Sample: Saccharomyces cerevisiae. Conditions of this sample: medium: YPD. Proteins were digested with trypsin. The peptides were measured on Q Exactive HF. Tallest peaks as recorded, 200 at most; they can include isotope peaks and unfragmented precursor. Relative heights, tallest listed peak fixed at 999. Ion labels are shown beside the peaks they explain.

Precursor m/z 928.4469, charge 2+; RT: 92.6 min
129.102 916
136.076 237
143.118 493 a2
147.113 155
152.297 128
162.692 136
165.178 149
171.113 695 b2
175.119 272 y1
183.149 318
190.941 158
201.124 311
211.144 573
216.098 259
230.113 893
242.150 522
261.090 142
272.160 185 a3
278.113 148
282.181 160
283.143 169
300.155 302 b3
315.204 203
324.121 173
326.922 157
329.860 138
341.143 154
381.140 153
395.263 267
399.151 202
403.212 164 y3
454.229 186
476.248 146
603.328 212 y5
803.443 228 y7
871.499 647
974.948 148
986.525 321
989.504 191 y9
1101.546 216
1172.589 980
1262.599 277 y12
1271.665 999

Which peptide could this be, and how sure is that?
VAEFFGTDADSISLPMR (0.99)